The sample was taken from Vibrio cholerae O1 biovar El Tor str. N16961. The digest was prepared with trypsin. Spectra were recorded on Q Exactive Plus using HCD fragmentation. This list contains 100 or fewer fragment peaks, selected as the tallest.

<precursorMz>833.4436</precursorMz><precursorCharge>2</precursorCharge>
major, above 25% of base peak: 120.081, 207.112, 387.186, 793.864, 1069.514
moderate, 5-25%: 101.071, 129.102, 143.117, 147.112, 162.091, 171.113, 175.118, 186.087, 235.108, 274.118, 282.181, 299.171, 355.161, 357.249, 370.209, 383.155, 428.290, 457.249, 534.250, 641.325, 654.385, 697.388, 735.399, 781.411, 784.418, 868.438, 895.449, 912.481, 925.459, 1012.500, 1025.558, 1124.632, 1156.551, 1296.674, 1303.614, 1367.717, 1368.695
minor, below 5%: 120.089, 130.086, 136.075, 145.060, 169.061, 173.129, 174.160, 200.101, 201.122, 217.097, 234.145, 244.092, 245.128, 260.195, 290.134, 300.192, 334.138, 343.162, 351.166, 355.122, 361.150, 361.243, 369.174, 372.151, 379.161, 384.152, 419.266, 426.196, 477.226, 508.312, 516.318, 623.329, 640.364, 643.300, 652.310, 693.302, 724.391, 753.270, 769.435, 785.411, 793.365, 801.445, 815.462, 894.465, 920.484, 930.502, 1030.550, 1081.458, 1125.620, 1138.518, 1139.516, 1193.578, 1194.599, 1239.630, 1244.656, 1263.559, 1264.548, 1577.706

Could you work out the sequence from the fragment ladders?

Precursor m/z = 833.4436, charge = 2+, neutral mass = 1664.873 Da.

y ladder, starting at 19.018 for water plus a proton, read from the C-terminus:
y1 147.112: +128.094 = K
y2 260.195: +113.083 = L/I
y3 357.249: +97.054 = P
y4 428.290: +71.041 = A
y6 640.364: +212.074 = a gap that could be D + P
y7 697.388: +57.024 = G
y8 784.418: +87.030 = S
y9 912.481: +128.063 = Q
y10 1025.558: +113.077 = L/I
y11 1124.632: +99.074 = V
y13 1296.674: +172.042 = a gap that could be D + G
y14 1367.717: +71.043 = A
Subtracting the last y ion from MH+: 298.16 = unidentified residues

The b ions, taken from the N-terminus, build up from a proton (1.007):
b2 171.113: +170.106 = a gap that could be A + V, or G + L/I
b3 299.171: +128.058 = Q
b4 370.209: +71.038 = A
b? 641.325: +271.116 = a gap that could be D + R

So far the sequence reads <170.106>QA<172.042>VLQSG<212.074>APLK, with masses in place of the unread parts. Any L could be I.

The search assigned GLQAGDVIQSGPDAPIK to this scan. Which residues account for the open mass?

Gap 170.106 -> GL (170.106)
Gap 172.042 -> GD (172.048)
Gap 212.074 -> PD (212.080)
The whole peptide comes to 1664.873 Da, against 1664.873 measured.

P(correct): 99%
Labelled peaks: 1025.558 -> y10, 299.171 -> b3, 101.071 -> Imm-Q, 1296.674 -> y13, 784.418 -> y8, 1367.717 -> y14, 912.481 -> y9, 697.388 -> y7, 147.112 -> y1, 129.102 -> y1-H2O, 357.249 -> y3, 171.113 -> b2, 895.449 -> y9-NH3, 1124.632 -> y11, 428.290 -> y4, 282.181 -> internal API, 143.117 -> a2, 370.209 -> b4, 641.325 -> b7, 640.364 -> y6, 260.195 -> y2, 130.086 -> y1-NH3, 894.465 -> y9-H2O, 343.162 -> internal AGDV, 372.151 -> internal QAGD, 244.092 -> internal AGD